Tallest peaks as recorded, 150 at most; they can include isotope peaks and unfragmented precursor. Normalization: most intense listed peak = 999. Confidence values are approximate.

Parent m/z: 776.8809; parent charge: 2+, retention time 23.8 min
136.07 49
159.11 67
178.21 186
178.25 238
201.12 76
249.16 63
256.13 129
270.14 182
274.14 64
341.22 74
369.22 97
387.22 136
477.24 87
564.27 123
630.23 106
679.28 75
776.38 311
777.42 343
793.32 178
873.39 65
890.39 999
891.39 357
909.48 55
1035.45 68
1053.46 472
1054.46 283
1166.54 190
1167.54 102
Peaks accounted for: 477.24 [y5], 564.27 [y6 +S], 679.28 [y7 +D], 793.32 [y8 +N], 890.39 [y9 +P], 1053.46 [y10 +Y], 1166.54 [y11 +L], 201.12 [b2 +IS], 387.22 [b4 +SV], 1035.45 [y10-H2O], 270.14 [b3-H2O], 369.22 [b4-H2O], 256.13 [int. SSV-H2O], 274.14 [int. SSV], 136.07 [imm. Y], 891.39 [y9 13C], 1054.46 [y10 13C], 1167.54 [y11 13C]
Hits:
* ISSVLYPNDSTDGGK (prob. 99%)
Calculated monoisotopic mass: 1551.7417 Da
Precursor error: +3.6 ppm
Intensity explained: 71%
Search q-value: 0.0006
Protein: Uncharacterized protein (I4F81_011762, A0ACC3CG76)
Location: 312-326
Neutral mass: 1551.747 Da
Residues whose order the peaks leave open: I1-S2, S3-V4, T11-K15

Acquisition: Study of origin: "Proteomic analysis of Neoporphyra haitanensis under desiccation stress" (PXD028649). The sample was taken from Pyropia haitanensis. Conditions of this sample: material: thalli; treatment: hydrated (control). The sample was digested using trypsin. The measurements used Orbitrap Fusion Lumos as the mass spectrometer and HCD for fragmentation.